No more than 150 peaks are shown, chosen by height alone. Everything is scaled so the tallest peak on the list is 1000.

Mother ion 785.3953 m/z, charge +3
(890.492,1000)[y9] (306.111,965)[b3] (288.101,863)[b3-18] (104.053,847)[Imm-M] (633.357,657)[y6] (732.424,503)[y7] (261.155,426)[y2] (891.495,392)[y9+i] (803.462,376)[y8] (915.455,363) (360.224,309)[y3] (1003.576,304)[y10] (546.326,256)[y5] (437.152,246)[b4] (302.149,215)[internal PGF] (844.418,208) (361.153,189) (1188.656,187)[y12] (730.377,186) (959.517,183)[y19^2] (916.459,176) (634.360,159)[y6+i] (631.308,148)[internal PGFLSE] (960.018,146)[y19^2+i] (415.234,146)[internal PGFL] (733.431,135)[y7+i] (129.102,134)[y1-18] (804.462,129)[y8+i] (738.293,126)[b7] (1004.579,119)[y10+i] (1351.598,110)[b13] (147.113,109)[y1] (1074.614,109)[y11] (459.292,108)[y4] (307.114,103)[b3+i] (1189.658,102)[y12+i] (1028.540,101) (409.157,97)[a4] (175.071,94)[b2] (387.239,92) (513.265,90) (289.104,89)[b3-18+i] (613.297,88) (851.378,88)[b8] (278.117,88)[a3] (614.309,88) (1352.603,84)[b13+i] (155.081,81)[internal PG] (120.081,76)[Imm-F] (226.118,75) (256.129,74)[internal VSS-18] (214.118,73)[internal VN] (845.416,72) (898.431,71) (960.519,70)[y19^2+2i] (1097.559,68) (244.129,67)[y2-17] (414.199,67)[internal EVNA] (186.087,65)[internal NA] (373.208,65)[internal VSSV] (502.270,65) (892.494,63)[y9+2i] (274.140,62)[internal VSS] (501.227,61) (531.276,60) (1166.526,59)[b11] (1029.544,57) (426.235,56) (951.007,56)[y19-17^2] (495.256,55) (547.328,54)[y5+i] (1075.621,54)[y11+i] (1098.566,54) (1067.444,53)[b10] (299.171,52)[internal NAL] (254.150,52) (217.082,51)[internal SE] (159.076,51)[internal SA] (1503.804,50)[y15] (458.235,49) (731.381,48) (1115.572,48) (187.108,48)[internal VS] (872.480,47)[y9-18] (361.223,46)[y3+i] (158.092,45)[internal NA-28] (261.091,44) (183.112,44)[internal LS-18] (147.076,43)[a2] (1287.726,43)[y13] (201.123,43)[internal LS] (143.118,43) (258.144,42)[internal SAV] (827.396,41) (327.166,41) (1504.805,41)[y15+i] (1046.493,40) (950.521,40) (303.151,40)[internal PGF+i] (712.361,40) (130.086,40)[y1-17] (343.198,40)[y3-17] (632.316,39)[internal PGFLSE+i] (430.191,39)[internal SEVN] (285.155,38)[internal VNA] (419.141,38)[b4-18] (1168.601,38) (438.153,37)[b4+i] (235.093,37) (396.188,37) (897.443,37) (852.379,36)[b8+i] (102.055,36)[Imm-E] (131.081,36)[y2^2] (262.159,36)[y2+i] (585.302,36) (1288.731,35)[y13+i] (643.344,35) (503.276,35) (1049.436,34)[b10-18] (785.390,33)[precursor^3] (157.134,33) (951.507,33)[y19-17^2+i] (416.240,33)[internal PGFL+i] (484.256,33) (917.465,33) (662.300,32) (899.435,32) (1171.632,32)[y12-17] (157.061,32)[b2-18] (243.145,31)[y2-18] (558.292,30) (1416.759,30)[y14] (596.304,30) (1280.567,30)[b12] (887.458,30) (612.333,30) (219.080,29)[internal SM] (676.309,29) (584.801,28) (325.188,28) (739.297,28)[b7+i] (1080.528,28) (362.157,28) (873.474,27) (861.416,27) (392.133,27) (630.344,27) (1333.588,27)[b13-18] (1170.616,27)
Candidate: SSMMPGFLSEVNALSAVSSVVNK
Confidence: high, 99%
Modifications: none
Formula: C101H168N26O34S2
Share of listed intensity explained: 78%
Bond coverage: 19 of 22
Source protein: Protein piccolo (PCLO, Q9Y6V0)

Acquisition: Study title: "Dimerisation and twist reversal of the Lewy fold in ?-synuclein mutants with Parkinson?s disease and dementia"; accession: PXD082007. Species: Homo sapiens. Experimental condition: material: brain; extract: sarkosyl-insoluble fraction; method: label-free LC-MS/MS, Q Exactive Plus. Protein digestion was performed with trypsin. Peptide fragmentation: HCD.